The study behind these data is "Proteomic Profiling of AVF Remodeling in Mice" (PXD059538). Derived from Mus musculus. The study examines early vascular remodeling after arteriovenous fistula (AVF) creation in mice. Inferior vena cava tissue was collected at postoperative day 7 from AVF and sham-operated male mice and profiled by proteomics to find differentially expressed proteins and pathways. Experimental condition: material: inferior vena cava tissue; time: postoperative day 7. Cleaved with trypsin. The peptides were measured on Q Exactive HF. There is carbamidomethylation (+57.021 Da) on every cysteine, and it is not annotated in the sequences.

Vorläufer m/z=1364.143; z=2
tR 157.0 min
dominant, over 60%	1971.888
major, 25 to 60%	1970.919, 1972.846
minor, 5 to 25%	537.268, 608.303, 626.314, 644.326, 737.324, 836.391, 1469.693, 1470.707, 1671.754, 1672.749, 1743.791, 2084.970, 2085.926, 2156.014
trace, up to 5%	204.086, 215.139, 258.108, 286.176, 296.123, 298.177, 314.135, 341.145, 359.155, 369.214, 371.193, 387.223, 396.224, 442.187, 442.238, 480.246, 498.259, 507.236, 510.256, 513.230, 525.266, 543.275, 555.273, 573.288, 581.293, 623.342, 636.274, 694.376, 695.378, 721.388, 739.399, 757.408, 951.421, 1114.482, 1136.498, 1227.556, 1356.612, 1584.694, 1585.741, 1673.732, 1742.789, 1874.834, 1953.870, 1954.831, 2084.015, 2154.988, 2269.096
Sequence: GAETTLALPMASDLELYDVTENSMR, 99%
Mods: none; Molecular formula: C115H187N29O43S2; Monoisotopic mass: 2726.2779 Da; Share of listed intensity explained: 30%; Backbone bonds with an ion: 16 of 24; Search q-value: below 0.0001; Source protein: Collagen alpha-1(XIV) chain (Col14a1, Q80X19); Protein positions: 437-461; Measured neutral mass: 2726.271 Da
Fragment assignments: 507.236 = y4, 636.274 = y5, 737.324 = y6, 836.391 = y7, 951.421 = y8, 1114.482 = y9, 1227.556 = y10, 1356.612 = y11, 1469.693 = y12, 1671.754 = y14, 1742.789 = y15, 2154.988 = y19, 258.108 = b3, 359.155 = b4, 573.288 = b6, 644.326 = b7, 757.408 = b8, 1953.870 = y17-17, 341.145 = b4-18, 442.187 = b5-18, 555.273 = b6-18, 626.314 = b7-18, 739.399 = b8-18, 286.176 = internal TLA, 387.223 = internal TTLA, 1470.707 = y12 isotope, 1672.749 = y14 isotope